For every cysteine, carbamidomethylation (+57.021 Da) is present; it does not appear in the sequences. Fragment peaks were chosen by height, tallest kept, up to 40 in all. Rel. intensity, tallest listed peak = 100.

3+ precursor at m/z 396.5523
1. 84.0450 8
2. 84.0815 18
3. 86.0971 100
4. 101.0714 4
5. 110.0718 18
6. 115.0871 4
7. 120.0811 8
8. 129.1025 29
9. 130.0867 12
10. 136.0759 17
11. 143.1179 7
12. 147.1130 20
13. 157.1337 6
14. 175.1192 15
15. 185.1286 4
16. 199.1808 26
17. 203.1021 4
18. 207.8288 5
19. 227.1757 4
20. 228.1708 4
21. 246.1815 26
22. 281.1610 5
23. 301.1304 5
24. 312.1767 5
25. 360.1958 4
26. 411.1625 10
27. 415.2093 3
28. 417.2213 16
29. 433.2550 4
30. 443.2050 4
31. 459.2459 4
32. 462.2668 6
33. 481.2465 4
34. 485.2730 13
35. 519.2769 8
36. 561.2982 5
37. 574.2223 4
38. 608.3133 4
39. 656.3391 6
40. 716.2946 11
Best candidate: LIAAYHSADVK
Certainty: near certain
Precursor error: +0.4 ppm
Matched intensity: 69%
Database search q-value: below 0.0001
Observed mass: 1186.635 Da
Assigned peaks:
Imm-K-NH3: 84.0815
Imm-L/I: 86.0971
Imm-H: 110.0718
y1-H2O: 129.1025
y1-NH3: 130.0867
Imm-Y: 136.0759
y1: 147.1130
internal-IA-CO: 157.1337
internal-IA: 185.1286
a2: 199.1808
b2: 227.1757
y2-H2O: 228.1708
y2: 246.1815
internal-YH: 301.1304
internal-HSAD: 411.1625
internal-AAYH: 443.2050
y5: 519.2769
y6: 656.3391

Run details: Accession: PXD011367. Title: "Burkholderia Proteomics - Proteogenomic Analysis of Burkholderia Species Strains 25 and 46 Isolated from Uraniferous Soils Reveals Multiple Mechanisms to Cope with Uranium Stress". The sample comes from Burkholderia sp. H5.7(2011). Sample conditions: strain: SRS-46; genome: SAMN08567954; material: cells; treatment: uranyl nitrate; dose: 1000 µM uranium; time: 1 day; medium: 4 M medium with 0.04% yeast extract. Cleaved with trypsin. Data were collected on Q Exactive.